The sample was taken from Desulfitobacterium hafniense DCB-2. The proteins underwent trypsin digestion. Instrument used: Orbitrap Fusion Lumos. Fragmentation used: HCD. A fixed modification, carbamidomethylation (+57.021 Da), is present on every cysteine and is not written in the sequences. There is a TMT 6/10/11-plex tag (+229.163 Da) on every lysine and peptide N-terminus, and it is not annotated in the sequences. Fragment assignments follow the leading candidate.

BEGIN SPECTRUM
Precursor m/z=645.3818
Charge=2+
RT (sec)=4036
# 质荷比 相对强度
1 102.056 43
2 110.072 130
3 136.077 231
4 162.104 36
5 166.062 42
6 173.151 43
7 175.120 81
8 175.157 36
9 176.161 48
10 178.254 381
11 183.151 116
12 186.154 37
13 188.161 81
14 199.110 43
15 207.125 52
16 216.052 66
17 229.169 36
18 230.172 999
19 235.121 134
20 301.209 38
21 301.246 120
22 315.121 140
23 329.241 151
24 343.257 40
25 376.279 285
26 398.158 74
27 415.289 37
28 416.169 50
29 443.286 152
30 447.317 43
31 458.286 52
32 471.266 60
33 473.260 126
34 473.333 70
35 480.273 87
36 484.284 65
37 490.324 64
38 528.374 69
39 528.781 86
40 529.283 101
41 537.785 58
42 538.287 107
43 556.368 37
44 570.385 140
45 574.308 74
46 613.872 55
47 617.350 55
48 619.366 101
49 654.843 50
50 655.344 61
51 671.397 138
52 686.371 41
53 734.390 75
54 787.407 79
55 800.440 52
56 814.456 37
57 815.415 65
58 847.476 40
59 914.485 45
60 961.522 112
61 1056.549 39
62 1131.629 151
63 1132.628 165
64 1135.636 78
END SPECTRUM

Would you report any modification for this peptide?
No, there is none to report.

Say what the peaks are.
376.279: y1
490.324: y2
619.366: y3
734.390: y4
847.476: y5
961.522: y6
329.241: b1
443.286: b2
556.368: b3
671.397: b4
800.440: b5
914.485: b6
301.246: a1
415.289: a2
528.374: a3
102.056: imm. E
230.172: tag ion

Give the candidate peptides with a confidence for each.
1) VNIDENK, 85%
2) VNLDENK, 15%
The I/L forms fit the peaks equally well.

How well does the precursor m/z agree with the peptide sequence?
Calculation gives m/z 645.3769, hence an error of +7.6 ppm.

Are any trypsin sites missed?
Zero.

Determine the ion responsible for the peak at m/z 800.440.
The peak at m/z 800.440 comes from b5, that is, the first 5 residues (VNIDE), charge 1+.